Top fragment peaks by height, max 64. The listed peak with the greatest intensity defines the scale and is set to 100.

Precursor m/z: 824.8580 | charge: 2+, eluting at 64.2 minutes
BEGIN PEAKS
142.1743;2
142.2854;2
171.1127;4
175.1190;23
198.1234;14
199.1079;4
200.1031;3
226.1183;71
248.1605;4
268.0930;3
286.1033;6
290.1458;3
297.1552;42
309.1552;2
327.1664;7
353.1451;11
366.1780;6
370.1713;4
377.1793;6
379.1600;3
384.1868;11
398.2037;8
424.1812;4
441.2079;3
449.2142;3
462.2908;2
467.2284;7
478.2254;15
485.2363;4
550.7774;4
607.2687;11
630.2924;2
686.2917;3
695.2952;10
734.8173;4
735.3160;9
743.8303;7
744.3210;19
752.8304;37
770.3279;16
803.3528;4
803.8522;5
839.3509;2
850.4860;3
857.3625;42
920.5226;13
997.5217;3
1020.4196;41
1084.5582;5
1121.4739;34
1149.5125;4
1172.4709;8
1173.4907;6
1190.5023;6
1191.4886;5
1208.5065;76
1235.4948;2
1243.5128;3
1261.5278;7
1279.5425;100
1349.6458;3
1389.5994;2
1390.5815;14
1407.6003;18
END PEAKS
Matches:
  [+43.0058]-TPQASTYSYETSDR	75%
Neutral mass: 1647.701 Da
Peak identities: y1+ = 175.1190; y2+ = 290.1458; y3+ = 377.1793; y4+ = 478.2254; y5+ = 607.2687; y6+ = 770.3279; y7+ = 857.3625; y8+ = 1020.4196; y9+ = 1121.4739; y10+ = 1208.5065; y11+ = 1279.5425; y12+ = 1407.6003; y13++ = 752.8304; b3+ = 370.1713; b4+ = 441.2079; y7-H2O+ = 839.3509; y10-H2O+ = 1190.5023; y10-NH3+ = 1191.4886; y11-H2O+ = 1261.5278; y12-H2O+ = 1389.5994; y12-NH3+ = 1390.5815; y12-H2O++ = 695.2952; y13-H2O++ = 743.8303; y13-NH3++ = 744.3210; b3-NH3+ = 353.1451; b4-NH3+ = 424.1812; PQ-CO internal = 198.1234; QA internal = 200.1031; PQ internal = 226.1183; PQA internal = 297.1552; PQAS internal = 384.1868; PQAST internal = 485.2363

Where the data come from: organism=Rattus norvegicus. The sample: material: beta cell line (insulinoma cells); extract: anti-FLAG co-immunoprecipitate, on-bead tryptic digest. Proteins were cut into peptides with trypsin. MS/MS on Q Exactive, fragmentation by HCD.